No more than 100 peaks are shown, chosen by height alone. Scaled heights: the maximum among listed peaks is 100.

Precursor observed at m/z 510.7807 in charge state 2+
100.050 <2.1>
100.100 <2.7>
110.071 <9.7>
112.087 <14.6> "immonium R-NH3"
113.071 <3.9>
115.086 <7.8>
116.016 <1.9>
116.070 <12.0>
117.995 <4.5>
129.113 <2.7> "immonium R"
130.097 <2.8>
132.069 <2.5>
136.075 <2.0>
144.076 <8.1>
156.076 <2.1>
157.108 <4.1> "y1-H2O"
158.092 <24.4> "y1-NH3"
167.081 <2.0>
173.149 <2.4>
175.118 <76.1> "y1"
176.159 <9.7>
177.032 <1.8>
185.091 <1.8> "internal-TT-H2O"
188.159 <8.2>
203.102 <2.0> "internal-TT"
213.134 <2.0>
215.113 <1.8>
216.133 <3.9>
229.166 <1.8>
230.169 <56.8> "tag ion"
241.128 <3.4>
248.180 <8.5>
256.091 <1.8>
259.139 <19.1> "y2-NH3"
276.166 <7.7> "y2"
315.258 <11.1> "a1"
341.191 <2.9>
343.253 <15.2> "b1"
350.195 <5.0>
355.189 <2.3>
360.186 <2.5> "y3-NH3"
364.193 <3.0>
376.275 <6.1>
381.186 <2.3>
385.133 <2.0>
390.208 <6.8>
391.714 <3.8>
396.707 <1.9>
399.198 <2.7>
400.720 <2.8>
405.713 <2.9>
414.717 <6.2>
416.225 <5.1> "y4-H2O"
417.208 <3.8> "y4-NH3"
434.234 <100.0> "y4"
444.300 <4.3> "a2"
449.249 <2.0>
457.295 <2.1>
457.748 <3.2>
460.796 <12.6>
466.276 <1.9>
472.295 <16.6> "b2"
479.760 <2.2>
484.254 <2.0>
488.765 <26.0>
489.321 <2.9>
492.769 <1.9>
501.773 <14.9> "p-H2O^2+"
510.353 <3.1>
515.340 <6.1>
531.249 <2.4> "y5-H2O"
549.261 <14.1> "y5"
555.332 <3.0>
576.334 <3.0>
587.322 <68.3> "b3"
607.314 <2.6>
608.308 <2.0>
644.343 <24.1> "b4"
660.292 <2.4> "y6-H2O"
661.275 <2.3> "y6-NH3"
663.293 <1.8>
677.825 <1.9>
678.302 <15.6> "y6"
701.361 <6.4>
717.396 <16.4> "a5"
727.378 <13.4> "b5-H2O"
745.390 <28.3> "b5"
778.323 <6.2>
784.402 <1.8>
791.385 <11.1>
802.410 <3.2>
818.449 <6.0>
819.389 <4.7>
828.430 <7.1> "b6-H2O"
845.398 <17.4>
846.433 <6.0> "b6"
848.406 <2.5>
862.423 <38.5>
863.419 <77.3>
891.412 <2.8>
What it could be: {"[TMT6plex]-LEDGTTR": "very high"}
Modifications: a TMT 6/10/11-plex tag on the N-terminus | Precursor mass error: +1.8 ppm | Backbone bonds with an ion: 6 of 6 | Order not shown by the fragments: none

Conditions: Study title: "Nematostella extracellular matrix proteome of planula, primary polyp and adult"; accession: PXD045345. Species of origin: Nematostella vectensis. Recorded for this sample: material: decellularized mesoglea (extracellular matrix). Digestion protease: trypsin. Instrument of acquisition: Q Exactive.